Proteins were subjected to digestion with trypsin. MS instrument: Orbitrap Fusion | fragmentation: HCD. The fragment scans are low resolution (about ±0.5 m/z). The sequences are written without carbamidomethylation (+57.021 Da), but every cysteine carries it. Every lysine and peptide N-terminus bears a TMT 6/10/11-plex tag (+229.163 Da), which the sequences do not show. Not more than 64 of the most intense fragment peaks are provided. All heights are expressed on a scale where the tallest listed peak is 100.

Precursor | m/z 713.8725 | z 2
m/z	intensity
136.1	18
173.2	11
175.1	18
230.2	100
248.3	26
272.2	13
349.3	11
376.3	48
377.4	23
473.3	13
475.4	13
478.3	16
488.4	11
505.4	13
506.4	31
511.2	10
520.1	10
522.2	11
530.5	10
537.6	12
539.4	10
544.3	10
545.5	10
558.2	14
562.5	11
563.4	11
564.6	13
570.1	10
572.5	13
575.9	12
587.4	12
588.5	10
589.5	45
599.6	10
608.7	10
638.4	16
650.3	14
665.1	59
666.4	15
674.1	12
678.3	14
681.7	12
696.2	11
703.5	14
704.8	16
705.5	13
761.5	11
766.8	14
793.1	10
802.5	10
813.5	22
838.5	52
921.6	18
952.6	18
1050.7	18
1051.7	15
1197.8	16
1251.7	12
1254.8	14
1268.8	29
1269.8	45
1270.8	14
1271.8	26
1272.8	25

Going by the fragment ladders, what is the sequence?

The precursor sits at m/z 713.8725 with charge 2+, so the neutral mass is 1425.730 Da.

Take water plus a proton (19.018) as the start and read the y series from the C-terminus:
y1 376.3: +357.3 = K(+229.16)
y2 475.4: +99.1 = V
y3 589.5: +114.1 = N
y5 761.5: +172.0 = a gap that fits A + T, or D + G (order open)
y6 921.6: +160.1 = C(+57.02)
y7 1050.7: +129.1 = E
Interval from the last y ion to the full peptide (MH+): 376.0 = F with the terminal +229.16

b ions read from the N-terminal end; the starting point is a proton (1.007):
b1 377.4: +376.4 = F with the terminal +229.16
b2 506.4: +129.0 = E
b3 666.4: +160.0 = C(+57.02)
b5 838.5: +172.1 = a gap that fits A + T, or D + G (order open)
b6 952.6: +114.1 = N
Step from the final b ion to the whole peptide (MH+ - H2O): 456.1 = a gap that fits K(+229.16) + V (order open)

What the steps support is FEC(172.1 Da)NVK; they leave the rest open.

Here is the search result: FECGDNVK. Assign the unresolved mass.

172.1 Da is GD, whose residues add up to 172.048.
Whole peptide: calculated 1425.733 Da, measured 1425.730.

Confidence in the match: firm, 99%
Peak annotations: {"y1": 376.3, "b1": 377.4, "y2": 475.4, "b2-H2O": 488.4, "b2": 506.4, "y3": 589.5, "a3": 638.4, "b3": 666.4, "y5": 761.5, "b5": 838.5, "y6": 921.6, "b6": 952.6, "y7": 1050.7, "y7 13C": 1051.7}